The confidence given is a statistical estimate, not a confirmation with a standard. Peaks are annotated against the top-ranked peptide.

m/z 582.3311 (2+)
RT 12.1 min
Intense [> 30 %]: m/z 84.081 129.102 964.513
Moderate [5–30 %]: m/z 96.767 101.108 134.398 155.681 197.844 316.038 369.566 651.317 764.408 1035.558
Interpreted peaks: 84.081: immonium K-NH3, 101.108: a1, 651.317: y5, 764.408: y6, 964.513: y8, 1035.558: y9
Ranked matches:
- KATVLYQGQR (90%)
Modified residues: none; Precursor mass error: +1.5 ppm; Bonds covered: 4 of 9; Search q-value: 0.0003; Precursor neutral mass: 1162.648 Da; Stretches of unproven order: T3-V4, Y6-R10

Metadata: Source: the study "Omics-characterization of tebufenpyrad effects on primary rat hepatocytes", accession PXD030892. Sample origin: Rattus norvegicus. Conditions of this sample: treatment: vehicle (DMSO); dose: 0 µM (1% DMSO); time: 24 h. Peptides were generated by digestion with trypsin. The peptides were measured on Q Exactive.